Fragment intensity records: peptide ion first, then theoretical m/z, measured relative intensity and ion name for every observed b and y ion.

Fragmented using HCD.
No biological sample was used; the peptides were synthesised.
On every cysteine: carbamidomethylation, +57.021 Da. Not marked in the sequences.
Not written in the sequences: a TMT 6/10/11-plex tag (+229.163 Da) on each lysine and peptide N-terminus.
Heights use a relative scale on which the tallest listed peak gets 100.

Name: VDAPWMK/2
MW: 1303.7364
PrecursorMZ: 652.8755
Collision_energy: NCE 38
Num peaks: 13
329.239 22 b1
376.276 31 y1
395.728 2 y4²⁺
444.266 100 b2
507.316 24 y2
515.303 36 b3
612.355 6 b4
693.396 9 y3
790.448 43 y4
798.435 9 b5
861.485 30 y5
929.475 6 b6
976.512 13 y6

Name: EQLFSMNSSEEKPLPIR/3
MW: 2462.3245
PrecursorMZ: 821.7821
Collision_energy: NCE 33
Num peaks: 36
175.119 83 y1
288.203 4 y2
359.213 74 b1
385.256 39 y3
476.829 35 y6²⁺
487.271 96 b2
498.340 4 y4
541.350 35 y7²⁺
595.393 57 y5
600.355 83 b3
649.388 9 y9²⁺
692.904 9 y10²⁺
747.424 52 b4
749.925 4 y11²⁺
834.456 48 b5
858.961 13 y13²⁺
932.495 13 y14²⁺
934.977 30 b12²⁺
952.651 30 y6
965.496 17 b6
983.503 100 b13²⁺
989.037 9 y15²⁺
1040.045 9 b14²⁺
1053.067 9 y16²⁺
1079.539 17 b7
1081.693 13 y7
1145.114 26 b16²⁺
1166.571 9 b8
1210.736 13 y8
1382.646 9 b10
1384.800 26 y10
1498.843 13 y11
1511.689 9 b11
1629.883 9 y12
1716.915 17 y13
1863.984 9 y14

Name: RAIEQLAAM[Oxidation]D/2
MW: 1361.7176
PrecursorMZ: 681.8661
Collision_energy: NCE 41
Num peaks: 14
134.045 2 y1
281.080 23 y2
352.117 4 y3
386.271 10 b1
414.250 100 b5²⁺
470.793 70 b6²⁺
506.311 68 b7²⁺
541.830 18 b8²⁺
570.393 3 b3
699.435 31 b4
827.494 40 b5
940.578 16 b6
1011.615 14 b7
1082.652 4 b8

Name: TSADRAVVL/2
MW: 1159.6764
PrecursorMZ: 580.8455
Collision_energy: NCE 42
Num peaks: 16
132.102 13 y1
231.170 38 y2
331.218 31 b1
380.711 100 b5²⁺
415.740 7 y8²⁺
416.230 30 b6²⁺
418.250 25 b2
465.764 38 b7²⁺
489.287 45 b3
515.298 17 b8²⁺
557.377 53 y5
604.314 57 b4
672.404 3 y6
760.415 1 b5
830.473 14 y8
930.521 2 b7

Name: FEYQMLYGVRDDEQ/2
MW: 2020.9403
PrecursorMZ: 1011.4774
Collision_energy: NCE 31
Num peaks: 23
147.076 5 y1
377.239 23 b1
506.281 42 b2
662.274 7 y5
669.345 16 b3
758.895 10 b10²⁺
761.342 2 y6
797.403 29 b4
816.408 33 b11²⁺
818.364 19 y7
873.922 100 b12²⁺
928.444 27 b5
938.443 31 b13²⁺
981.427 15 y8
1041.528 28 b6
1094.511 13 y9
1204.591 14 b7
1225.552 10 y10
1261.612 7 b8
1353.610 10 y11
1360.681 7 b9
1516.674 14 y12
1645.716 7 y13

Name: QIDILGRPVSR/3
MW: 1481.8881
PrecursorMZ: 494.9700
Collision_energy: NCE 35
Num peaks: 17
175.119 12 y1
229.640 3 y4²⁺
262.151 1 y2
336.201 2 y6²⁺
358.229 8 b1
392.743 2 y7²⁺
449.285 100 y8²⁺
458.272 22 y4
471.313 5 b2
506.799 3 y9²⁺
513.319 13 b7²⁺
563.341 6 y10²⁺
586.340 53 b3
611.379 3 b9²⁺
654.896 6 b10²⁺
699.424 12 b4
812.508 2 b5

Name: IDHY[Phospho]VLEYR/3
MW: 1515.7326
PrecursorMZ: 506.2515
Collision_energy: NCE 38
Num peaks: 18
175.119 24 y1
298.174 70 b3²⁺
338.182 57 y2
343.254 18 b1
419.689 79 b4²⁺
458.281 100 b2
467.225 21 y3
469.223 21 b5²⁺
525.765 5 b6²⁺
530.237 6 y7²⁺
580.309 51 y4
587.750 2 y8²⁺
590.286 4 b7²⁺
595.340 57 b3
679.377 44 y5
838.370 4 b4
922.407 21 y6
937.438 2 b5

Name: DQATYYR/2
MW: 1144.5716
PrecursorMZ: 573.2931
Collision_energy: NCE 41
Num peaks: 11
175.119 100 y1
338.182 13 y2
345.197 60 b1
473.256 42 b2
501.246 11 y3
544.293 54 b3
602.293 11 y4
645.341 82 b4
673.330 13 y5
801.389 76 y6
808.404 31 b5